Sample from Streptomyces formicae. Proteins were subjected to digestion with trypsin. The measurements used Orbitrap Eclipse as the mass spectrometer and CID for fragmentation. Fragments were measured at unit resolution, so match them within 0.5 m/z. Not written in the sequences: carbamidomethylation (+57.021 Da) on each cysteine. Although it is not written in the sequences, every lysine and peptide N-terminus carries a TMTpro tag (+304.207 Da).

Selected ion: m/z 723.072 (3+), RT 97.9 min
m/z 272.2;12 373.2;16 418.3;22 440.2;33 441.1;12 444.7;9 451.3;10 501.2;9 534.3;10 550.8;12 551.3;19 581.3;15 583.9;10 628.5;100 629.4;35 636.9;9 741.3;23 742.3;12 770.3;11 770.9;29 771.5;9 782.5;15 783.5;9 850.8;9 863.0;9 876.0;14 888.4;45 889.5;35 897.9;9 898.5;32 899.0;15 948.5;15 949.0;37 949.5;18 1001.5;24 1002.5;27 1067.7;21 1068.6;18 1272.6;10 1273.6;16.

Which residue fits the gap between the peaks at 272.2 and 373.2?
The spacing comes out at 101.0. That corresponds to threonine (T), residue mass 101.0.

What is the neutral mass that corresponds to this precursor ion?
Multiplying (m/z − 1.00728) by 3 gives a neutral mass of 2166.194 Da.

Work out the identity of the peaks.
ion	m/z
y2+ +PR	272.2
y3+ +T	373.2
y5+ +HA	581.3
y6+ +C	741.3
y7+ +F	888.4
y7++	444.7
y8+ +L	1001.5
y8++	501.2
y9++ +V	551.3
y11+ +GD	1272.6
y11++	636.9
y14++ +PGL	770.3
b1+ +L	418.3
b3+ +PL	628.5
b5+ +PG	782.5
b8+ +LGD	1067.7
b8++	534.3
b9++ +V	583.9
b13++	863.0
b14++ +A	898.5
b15++ +T	949.0
b3+ iso1	629.4
y6+ iso1	742.3
b5+ iso1	783.5

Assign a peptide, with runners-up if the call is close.
#1 LPLPGLGDVLFCHATPR, probability 0.99